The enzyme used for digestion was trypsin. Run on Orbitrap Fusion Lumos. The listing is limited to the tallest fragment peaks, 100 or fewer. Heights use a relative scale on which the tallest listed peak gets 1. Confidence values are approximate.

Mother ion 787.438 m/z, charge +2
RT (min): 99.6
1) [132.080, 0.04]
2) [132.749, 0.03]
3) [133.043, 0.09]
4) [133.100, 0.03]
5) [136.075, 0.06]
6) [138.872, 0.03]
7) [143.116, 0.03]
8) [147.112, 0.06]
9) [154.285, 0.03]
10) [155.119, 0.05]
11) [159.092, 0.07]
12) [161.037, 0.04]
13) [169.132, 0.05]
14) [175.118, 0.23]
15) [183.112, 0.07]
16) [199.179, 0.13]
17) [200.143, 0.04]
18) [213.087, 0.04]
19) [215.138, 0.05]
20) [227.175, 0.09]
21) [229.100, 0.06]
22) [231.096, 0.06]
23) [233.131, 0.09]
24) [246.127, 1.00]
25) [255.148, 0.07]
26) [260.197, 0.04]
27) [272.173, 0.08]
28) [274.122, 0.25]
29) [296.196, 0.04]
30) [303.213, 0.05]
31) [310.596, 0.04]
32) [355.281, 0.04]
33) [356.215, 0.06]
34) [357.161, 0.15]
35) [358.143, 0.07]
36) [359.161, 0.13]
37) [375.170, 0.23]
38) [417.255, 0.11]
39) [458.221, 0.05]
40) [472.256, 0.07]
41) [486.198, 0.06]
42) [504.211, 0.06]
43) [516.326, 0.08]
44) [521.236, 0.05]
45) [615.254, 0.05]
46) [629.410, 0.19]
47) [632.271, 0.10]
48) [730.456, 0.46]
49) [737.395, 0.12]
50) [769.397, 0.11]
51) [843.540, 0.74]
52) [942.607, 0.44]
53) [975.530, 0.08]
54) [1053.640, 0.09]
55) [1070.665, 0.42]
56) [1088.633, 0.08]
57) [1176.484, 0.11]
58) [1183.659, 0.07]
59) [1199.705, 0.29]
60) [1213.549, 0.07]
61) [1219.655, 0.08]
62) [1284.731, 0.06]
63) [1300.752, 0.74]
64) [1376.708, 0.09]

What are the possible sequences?
C(cam)ITEQVLTLVNKR, high, 99%

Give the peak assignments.
  246.13 a2
  1300.75 y11
  843.54 y7
  730.46 y6
  942.61 y8
  1070.67 y9
  1199.71 y10
  274.12 b2
  375.17 b3
  175.12 y1
  629.41 y5
  357.16 b3-H2O
  417.26 y3
  632.27 b5
  1053.64 y9-NH3
  133.04 a1
  516.33 y4
  504.21 b4
  486.20 b4-H2O
  231.10 TE internal
  215.14 IT internal
  458.22 TEQV internal
  303.21 y2
  213.09 TE-H2O internal

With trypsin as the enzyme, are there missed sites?
1 in total, after K12.

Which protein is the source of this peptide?
Dolichyl-diphosphooligosaccharide--protein glycosyltransferase subunit 1 (RPN1, P04843), residues 477 to 489.

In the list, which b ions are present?
b2, b3, b4 and b5.

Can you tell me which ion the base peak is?
You are looking at a2 at m/z 246.127, which corresponds to the first 2 residues (CI), charge 1+, minus CO.